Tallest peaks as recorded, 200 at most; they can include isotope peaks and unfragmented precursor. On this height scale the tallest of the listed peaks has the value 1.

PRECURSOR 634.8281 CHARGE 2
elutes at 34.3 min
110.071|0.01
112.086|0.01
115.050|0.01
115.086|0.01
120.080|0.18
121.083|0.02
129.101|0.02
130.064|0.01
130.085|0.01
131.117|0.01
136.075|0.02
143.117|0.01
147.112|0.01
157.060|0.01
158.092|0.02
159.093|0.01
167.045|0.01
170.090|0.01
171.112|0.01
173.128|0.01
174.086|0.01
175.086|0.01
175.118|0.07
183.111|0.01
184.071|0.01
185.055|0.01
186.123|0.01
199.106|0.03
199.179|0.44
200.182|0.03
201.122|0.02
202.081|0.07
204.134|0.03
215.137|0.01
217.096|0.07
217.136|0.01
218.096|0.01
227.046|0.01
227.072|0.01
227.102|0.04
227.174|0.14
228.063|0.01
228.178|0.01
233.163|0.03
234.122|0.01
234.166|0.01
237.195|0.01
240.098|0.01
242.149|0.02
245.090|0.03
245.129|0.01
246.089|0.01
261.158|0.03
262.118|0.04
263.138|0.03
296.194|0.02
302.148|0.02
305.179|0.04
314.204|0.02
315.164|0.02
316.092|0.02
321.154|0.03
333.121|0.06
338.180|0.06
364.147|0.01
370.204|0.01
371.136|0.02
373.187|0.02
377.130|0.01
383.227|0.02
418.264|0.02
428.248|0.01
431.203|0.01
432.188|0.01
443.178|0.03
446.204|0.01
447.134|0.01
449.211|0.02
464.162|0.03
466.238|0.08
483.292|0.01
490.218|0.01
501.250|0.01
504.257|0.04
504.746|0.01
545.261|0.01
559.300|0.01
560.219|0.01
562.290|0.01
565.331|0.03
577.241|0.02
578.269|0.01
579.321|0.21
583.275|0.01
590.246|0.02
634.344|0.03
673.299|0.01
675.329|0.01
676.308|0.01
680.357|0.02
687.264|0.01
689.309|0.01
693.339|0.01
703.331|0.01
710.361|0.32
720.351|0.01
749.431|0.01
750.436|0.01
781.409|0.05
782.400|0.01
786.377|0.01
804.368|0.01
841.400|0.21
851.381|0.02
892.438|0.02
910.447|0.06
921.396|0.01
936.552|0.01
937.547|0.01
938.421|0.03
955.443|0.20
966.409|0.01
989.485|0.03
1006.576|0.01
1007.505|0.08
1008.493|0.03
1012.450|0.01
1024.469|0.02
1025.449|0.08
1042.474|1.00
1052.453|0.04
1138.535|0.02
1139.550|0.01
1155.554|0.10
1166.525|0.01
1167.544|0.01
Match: LLSNMMLQYR [99%]
Elemental formula: C55H93N15O15S2
Monoisotopic mass: 1267.6417 Da
Precursor mass error: -0.0 ppm
Explained intensity: 67%
Cleavages seen: 9 of 9
Source protein: Proteasome subunit beta type-8 (Psmb8, P28063)
Residues: 154-163
Species: Mus musculus
Observed mass: 1267.642 Da
Stretches of unproven order: none
Fragment ions: 112.086 [imm. R-NH3]; 136.075 [imm. Y]; 158.092 [y1-NH3]; 173.128 [LS-CO internal]; 174.086 [SN-CO internal]; 175.118 [y1]; 183.111 [LS-H2O internal]; 184.071 [SN-H2O internal]; 199.179 [a2]; 200.182 [a2 M+1]; 201.122 [LS internal]; 202.081 [SN internal]; 217.136 [ML-CO internal]; 218.096 [NM-CO internal]; 227.174 [b2]; 228.178 [b2 M+1]; 242.149 [LQ internal]; 245.129 [ML internal]; 246.089 [NM internal]; 296.194 [b3-H2O]; 314.204 [b3]; 315.164 [LSN internal]; 321.154 [y2-NH3]; 333.121 [SNM internal]; 338.180 [y2]; 373.187 [MLQ internal]; 377.130 [NMM internal]; 428.248 [b4]; 446.204 [LSNM internal]; 449.211 [y3-NH3]; 464.162 [SNMM internal]; 466.238 [y3]; 562.290 [y4-NH3]; 579.321 [y4]; 673.299 [b6-NH3]; 693.339 [y5-NH3]; 710.361 [y5]; 786.377 [b7-NH3]; 841.400 [y6]; 938.421 [y7-NH3]; 955.443 [y7]; 1024.469 [y8-H2O]; 1025.449 [y8-NH3]; 1042.474 [y8]; 1138.535 [y9-NH3]; 1155.554 [y9]

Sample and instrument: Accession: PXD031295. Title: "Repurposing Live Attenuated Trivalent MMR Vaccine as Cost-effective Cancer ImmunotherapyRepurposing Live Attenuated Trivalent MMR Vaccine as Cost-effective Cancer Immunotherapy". Derived from Mus musculus. FFPE tumors deparaffinized with xylene, lysed in SDS, reduced, alkylated, FASP trypsin digestion; nanoLC on CSH C18, 60 min gradient; Orbitrap Exploris 480 DDA, MS1 120,000, HCD MS/MS 15,000. Conditions of this sample: strain: Hepa 1-6 syngeneic tumor; material: tumor tissue, formalin-fixed paraffin-embedded. The proteins were cleaved with trypsin. The measurements were made on Orbitrap Exploris 480.